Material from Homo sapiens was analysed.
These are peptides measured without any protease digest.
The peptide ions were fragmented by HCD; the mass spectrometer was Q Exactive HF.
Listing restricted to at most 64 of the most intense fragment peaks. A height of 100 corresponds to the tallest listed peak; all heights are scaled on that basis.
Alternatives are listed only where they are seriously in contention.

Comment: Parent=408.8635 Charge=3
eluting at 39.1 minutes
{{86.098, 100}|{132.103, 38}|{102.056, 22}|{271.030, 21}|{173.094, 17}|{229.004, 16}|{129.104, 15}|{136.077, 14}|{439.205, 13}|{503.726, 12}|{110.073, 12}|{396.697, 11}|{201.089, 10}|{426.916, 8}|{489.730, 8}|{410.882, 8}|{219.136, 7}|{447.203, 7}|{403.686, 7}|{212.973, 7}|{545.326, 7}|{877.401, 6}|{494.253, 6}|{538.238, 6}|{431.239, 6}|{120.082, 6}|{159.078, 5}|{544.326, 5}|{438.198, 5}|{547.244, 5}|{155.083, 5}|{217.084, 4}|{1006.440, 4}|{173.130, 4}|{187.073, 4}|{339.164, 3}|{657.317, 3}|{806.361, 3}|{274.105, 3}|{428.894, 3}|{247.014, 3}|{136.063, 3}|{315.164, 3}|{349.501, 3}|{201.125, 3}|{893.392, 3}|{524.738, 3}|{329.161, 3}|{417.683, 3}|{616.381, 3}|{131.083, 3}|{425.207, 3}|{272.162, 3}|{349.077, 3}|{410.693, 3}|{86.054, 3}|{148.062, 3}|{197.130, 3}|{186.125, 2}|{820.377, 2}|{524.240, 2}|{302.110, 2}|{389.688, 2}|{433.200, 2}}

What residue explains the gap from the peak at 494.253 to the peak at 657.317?
Peak-to-peak difference 163.064; matches tyrosine (Y), residue mass 163.063.

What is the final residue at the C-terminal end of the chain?
Residue: leucine or isoleucine (L/I).

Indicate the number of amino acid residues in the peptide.
The peptide is 10 residues long.

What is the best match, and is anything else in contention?
AEHRYYGESL
How sure: 99%
Also possible: none in contention

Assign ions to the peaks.
- y1 +L, 132.103
- y2 +S, 219.136
- b2 +AE, 201.089
- b4 +HR, 494.253
- b5 +Y, 657.317
- b5(2+), 329.161
- b6 +Y, 820.377
- b6(2+), 410.693
- b7 +G, 877.401
- b7(2+), 439.205
- b8 +E, 1006.440
- b8(2+), 503.726
- b9(2+) +S, 547.244
- y2-H2O, 201.125
- b9-H2O(2+), 538.238
- a2, 173.094
- int. GE-CO, 159.078
- int. GE, 187.073
- int. ES, 217.084
- int. GES, 274.105
- imm(L/I), 86.098
- imm(E), 102.056
- imm(H), 110.073
- imm(Y), 136.077

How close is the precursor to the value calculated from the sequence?
Theoretical m/z 408.8596; mass error +9.4 ppm.

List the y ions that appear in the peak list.
y1 and y2.

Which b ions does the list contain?
b2, b4, b5, b6, b7, b8 and b9.